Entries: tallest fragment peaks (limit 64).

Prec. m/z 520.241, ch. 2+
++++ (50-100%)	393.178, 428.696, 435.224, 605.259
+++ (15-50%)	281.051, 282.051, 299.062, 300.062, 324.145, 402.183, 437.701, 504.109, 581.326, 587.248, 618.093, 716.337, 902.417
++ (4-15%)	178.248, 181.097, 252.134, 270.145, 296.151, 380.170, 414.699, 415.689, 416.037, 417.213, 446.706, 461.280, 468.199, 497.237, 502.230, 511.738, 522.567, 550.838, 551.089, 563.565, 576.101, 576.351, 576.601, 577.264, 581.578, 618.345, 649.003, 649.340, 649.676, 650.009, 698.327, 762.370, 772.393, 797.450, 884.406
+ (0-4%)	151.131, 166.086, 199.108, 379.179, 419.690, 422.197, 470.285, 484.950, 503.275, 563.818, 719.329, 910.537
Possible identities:
* HWGSHPTAF - 99%
PTMs: none
Chemical formula: C49H62N14O12
Share of listed intensity explained: 61%
Backbone bonds with an ion: 6 of 8
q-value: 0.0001
Source protein: Antigen peptide transporter 1 (TAP1, Q03518)
Protein positions: 132-140
Species: Homo sapiens
Measured neutral mass: 1038.467 Da
Stretches of unproven order: G3-S4, P6-T7
Peak annotations: 166.086: y1+ +F; 435.224: y4+ +PTA; 716.337: y7+ +GSH; 902.417: y8+ +W; 324.145: b2+ +HW; 468.199: b4+ +GS; 605.259: b5+ +H; 402.183: b7++ +PT; 437.701: b8++ +A; 417.213: y4-H2O+; 698.327: y7-H2O+; 884.406: y8-H2O+; 587.248: b5-H2O+; 393.178: b7-H2O++; 428.696: b8-H2O++; 296.151: a2+; 577.264: a5+; 181.097: int. PT-H2O; 199.108: int. PT; 252.134: int. PTA-H2O; 270.145: int. PTA

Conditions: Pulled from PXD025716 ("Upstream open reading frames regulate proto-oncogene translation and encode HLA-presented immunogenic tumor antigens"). This sample is of Homo sapiens origin. Take into account that no protease digestion was applied to these peptides. Spectra were acquired by CID fragmentation.